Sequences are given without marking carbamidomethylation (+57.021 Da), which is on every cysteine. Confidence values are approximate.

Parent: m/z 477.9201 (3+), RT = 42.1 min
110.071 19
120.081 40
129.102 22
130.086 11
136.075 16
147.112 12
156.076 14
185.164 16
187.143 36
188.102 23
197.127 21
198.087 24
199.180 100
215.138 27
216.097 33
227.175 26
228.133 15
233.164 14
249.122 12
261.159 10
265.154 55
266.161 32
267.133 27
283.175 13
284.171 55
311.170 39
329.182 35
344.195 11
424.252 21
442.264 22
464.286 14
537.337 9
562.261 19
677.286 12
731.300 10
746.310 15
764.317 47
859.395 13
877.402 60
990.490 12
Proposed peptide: ILNTILSN(+0.98)YDHK [very high]
Chemical formula: C64H102N16O21
Precursor error: -1.4 ppm
Share of listed intensity explained: 77%
Bond coverage: 8 of 11
Protein: Gamma-aminobutyric acid receptor subunit epsilon (GABRE, P78334)
Species: Homo sapiens
Observed mass: 1430.738 Da
Order not shown by the fragments: N3-T4, Y9-D10
Fragment annotation: 199.180 [a2] | 877.402 [y7] | 284.171 [y2] | 764.317 [y6] | 311.170 [int(LNT-H2O)] | 187.143 [int(TI-CO)] | 329.182 [int(LNT)] | 216.097 [int(NT)] | 266.161 [y2-H2O] | 215.138 [int(TI)] | 227.175 [b2] | 198.087 [int(NT-H2O)] | 188.102 [int(NT-CO)] | 129.102 [y1-H2O] | 442.264 [b4] | 197.127 [int(TI-H2O)] | 424.252 [b4-H2O] | 110.071 [imm. H] | 562.261 [y4] | 136.075 [imm. Y] | 746.310 [y6-H2O] | 228.133 [int(LN)] | 859.395 [y7-H2O] | 147.112 [y1] | 677.286 [y5] | 990.490 [y8] | 130.086 [y1-NH3] | 537.337 [b5-H2O]

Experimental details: This sample is of Homo sapiens origin. The digest was prepared with trypsin. The technique used to fragment the peptides was HCD.